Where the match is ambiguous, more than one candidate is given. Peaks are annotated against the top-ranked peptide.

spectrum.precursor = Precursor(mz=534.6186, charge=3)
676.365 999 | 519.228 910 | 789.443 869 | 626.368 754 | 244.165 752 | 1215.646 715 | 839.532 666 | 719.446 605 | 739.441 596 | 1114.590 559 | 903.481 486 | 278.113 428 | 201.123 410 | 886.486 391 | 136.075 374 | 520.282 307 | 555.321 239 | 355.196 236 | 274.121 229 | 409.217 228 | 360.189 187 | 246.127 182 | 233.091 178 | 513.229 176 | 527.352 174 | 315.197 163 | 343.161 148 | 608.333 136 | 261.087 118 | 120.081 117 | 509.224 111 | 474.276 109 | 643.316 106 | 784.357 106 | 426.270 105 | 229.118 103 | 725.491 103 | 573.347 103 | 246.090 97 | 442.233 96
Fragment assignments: 555.32 y5; 626.37 y6 +A; 739.44 y7 +I; 1114.59 y12; 1215.65 y13 +T; 608.33 y13++; 274.12 b2 +IC(cam); 201.12 y2-NH3; 520.28 y11-H2O++; 246.13 a2; 409.22 int. IASH; 120.08 imm F
Possible peptides:
#1 IC(cam)ITGGGGFIASHLAK (0.90)
Modifications: carbamidomethylation on C2 | Chemical formula: C71H116N20O20S | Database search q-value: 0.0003 | From protein: NAD-dependent epimerase/dehydratase domain-containing protein (PPAR00522_LOCUS17424, A0A7S0VEM3) | Location: 36-51
Apparently also in the isolation window: DINVVLVAPK, charge 2, m/z 534.32; its peaks: 229.12 b2; 244.17 y2; 343.16 b3; 527.35 y5; 725.49 y7; 839.53 y8

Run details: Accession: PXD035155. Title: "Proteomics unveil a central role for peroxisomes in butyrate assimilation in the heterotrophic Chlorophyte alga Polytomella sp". Material from Polytomella sp. SAG 198.80 was analysed. Sample conditions: strain: SAG 198.80; material: cells; medium: HBP medium with butyrate (1 gC/L); time: exponential growth phase. The proteins underwent trypsin digestion. Note that the instrument was Q Exactive HF.